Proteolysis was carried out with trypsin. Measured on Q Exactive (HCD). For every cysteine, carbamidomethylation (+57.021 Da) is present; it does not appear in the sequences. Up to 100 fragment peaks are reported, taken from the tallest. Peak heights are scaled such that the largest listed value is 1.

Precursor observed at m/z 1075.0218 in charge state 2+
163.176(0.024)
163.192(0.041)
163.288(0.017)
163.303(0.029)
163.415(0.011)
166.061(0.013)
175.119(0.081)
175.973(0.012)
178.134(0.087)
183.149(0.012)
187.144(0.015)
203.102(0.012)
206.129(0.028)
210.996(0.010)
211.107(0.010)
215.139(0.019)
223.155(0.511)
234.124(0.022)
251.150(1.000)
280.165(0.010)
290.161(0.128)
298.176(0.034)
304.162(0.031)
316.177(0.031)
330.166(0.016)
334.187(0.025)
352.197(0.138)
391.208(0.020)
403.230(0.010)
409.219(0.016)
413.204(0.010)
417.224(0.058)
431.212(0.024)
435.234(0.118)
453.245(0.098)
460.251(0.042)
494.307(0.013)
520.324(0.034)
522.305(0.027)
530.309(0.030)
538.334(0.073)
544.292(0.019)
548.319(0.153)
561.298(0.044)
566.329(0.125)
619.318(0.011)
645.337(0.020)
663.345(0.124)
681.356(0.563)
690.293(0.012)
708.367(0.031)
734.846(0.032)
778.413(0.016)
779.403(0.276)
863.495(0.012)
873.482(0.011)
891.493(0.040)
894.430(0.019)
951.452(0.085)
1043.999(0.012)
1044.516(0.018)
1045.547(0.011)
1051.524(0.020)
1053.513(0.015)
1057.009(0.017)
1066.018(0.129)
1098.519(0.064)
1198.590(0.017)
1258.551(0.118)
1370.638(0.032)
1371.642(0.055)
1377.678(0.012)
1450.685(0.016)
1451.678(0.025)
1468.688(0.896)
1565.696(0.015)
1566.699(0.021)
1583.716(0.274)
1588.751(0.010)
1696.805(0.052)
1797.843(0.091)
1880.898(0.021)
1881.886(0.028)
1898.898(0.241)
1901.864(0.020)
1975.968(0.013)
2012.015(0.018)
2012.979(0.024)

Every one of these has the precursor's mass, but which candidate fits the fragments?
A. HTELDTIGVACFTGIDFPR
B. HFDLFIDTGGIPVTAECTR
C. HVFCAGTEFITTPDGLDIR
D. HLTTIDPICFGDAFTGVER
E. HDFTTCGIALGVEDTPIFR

D

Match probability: 0.99
Peak assignments:
175.119 y1 +R
304.162 y2 +E
403.230 y3 +V
460.251 y4 +G
561.298 y5 +T
708.367 y6 +F
779.403 y7 +A
894.430 y8 +D
951.452 y9 +G
1098.519 y10 +F
1258.551 y11 +C
1371.642 y12 +I
1468.688 y13 +P
734.846 y13²⁺
1583.716 y14 +D
1696.805 y15 +I
1797.843 y16 +T
1898.898 y17 +T
251.150 b2 +HL
352.197 b3 +T
453.245 b4 +T
566.329 b5 +I
681.356 b6 +D
778.413 b7 +P
891.493 b8 +I
1051.524 b9 +C
1198.590 b10 +F
1370.638 b12 +GD
1588.751 b14 +AF
1450.685 y13-H2O
1565.696 y14-H2O
1566.699 y14-NH3
1880.898 y17-H2O
334.187 b3-H2O
435.234 b4-H2O
548.319 b5-H2O
663.345 b6-H2O
873.482 b8-H2O
223.155 a2
538.334 a5
863.495 a8
1066.018 precursor-H2O²⁺
187.144 internal LT-CO
203.102 internal TT
215.139 internal LT
330.166 internal TID
431.212 internal TTID
690.293 internal PICFGD
1451.678 y13-H2O iso1
1881.886 y17-H2O iso1